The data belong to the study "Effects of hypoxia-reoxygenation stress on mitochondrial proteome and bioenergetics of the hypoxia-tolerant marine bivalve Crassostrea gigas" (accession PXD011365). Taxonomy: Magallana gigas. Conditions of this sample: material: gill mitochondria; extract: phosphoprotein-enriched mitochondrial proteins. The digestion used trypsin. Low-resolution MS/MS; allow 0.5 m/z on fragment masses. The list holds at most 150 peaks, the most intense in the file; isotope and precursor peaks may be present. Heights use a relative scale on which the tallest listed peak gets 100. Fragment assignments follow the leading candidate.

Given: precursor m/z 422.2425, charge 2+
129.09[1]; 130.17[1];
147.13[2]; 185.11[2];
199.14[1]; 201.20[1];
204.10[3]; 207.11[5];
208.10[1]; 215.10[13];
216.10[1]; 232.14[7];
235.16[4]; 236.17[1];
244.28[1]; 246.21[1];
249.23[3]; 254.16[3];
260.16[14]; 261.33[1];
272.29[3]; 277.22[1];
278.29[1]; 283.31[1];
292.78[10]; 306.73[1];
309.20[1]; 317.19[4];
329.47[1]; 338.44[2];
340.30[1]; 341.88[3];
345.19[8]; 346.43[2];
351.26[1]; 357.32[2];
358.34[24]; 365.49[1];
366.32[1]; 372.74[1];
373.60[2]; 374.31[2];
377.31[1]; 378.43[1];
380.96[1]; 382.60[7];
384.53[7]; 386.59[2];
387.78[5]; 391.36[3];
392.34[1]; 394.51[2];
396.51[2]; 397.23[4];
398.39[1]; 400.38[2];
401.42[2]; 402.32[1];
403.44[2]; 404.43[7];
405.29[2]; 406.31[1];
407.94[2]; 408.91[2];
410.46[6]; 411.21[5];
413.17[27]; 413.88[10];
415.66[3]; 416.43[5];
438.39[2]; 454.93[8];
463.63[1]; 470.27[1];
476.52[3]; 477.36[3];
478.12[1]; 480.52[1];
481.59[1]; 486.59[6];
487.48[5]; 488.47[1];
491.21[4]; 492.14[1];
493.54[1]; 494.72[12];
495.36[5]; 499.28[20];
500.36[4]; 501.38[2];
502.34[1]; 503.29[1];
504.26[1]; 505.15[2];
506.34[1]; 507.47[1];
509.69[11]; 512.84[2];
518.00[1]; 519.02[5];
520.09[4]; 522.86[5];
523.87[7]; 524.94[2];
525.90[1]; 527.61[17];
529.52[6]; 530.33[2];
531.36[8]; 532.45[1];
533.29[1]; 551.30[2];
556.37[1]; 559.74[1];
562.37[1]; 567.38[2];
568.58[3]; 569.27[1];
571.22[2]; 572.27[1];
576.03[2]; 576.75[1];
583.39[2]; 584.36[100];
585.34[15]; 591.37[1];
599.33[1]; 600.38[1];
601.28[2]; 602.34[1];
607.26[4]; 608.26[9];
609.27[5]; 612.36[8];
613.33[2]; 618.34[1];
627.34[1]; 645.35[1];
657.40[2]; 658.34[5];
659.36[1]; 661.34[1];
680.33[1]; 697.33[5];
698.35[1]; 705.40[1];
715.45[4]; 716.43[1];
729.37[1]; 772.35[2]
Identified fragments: 584.36 -> y(6) or b(7) | 413.17 -> parent-H2O 2+ | 358.34 -> y(7) 2+ | 499.28 -> a(6) | 260.16 -> b(3) or y(2) | 292.78 -> y(6) 2+ | 232.14 -> a(3) | 416.43 -> y(4) | 697.33 -> b(8) | 715.45 -> y(7) | 317.19 -> y(3) | 357.32 -> b(4) | 698.35 -> b(8) isotope | 716.43 -> y(7) isotope
Top candidate: AGMPAVGLK
Confidence: very high, 99%
Alternatives: -
Mods: none; Chemical formula: C37H66N10O10S; Calculated monoisotopic mass: 842.4684 Da; Mass error: +2.4 ppm; Explained intensity: 36%; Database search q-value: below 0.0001; Stretches of unproven order: A1-G2, G7-L8